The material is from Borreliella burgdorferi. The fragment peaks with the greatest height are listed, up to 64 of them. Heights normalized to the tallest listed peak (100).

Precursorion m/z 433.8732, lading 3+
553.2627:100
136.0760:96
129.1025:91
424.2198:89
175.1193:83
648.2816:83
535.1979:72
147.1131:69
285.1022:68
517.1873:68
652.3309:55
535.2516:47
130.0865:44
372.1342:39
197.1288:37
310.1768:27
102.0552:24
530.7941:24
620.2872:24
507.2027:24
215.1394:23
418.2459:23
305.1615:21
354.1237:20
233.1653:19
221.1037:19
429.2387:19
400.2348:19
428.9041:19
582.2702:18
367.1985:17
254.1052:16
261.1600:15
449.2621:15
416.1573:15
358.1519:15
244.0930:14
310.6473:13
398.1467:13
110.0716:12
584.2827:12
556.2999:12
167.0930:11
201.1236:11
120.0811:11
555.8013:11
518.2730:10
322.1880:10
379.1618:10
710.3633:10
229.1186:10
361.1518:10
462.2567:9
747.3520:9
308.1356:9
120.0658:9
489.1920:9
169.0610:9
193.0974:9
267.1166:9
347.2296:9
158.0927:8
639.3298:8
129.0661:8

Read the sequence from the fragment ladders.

The precursor appears at m/z 433.8732 with charge 3+; its neutral mass is 1298.598 Da.

Reading from the C-terminal end, the y series starts at water plus a proton (19.018):
y1 147.1131: +128.0953 = K
y2 310.1768: +163.0637 = Y
y3 367.1985: +57.0217 = G
y4 424.2198: +57.0213 = G
y5 553.2627: +129.0429 = E
y6 652.3309: +99.0682 = V
From the last y ion up to MH+: 647.27 = a gap that this step does not resolve

b series (read from the N-terminus; start 1.007, a proton):
b2 285.1022: +284.0949 = a gap that could be H + M(+15.99)
b3 372.1342: +87.0320 = S
b4 535.1979: +163.0637 = Y
b5 648.2816: +113.0837 = L/I
b6 747.3520: +99.0704 = V

The steps fix [gap 284.0949]SYLVEGGYK, where a mass stands for residues that they leave open. Leu and Ile weigh the same, so both are written L.

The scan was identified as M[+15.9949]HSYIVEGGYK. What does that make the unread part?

284.0949: M[+15.9949]H, 284.094 by calculation
Total: 1298.597 Da calculated, 1298.598 Da from the precursor.

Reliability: high, 99%
Annotation:
y(5): 553.26
immonium Y: 136.08
y(1)-H2O: 129.10
y(4): 424.22
b(5): 648.28
b(4): 535.20
y(1): 147.11
b(2): 285.10
b(4)-H2O: 517.19
y(6): 652.33
y(5)-H2O: 535.25
y(1)-NH3: 130.09
b(3): 372.13
y(2): 310.18
immonium E: 102.06
a(5): 620.29
a(4): 507.20
b(3)-H2O: 354.12
b(2)-CH4SO: 221.10
y(3): 367.20
int EGG: 244.09
immonium H: 110.07
b(5)-CH4SO: 584.28
int VE-CO: 201.12
int VE: 229.12
b(6): 747.35
b(3)-CH4SO: 308.14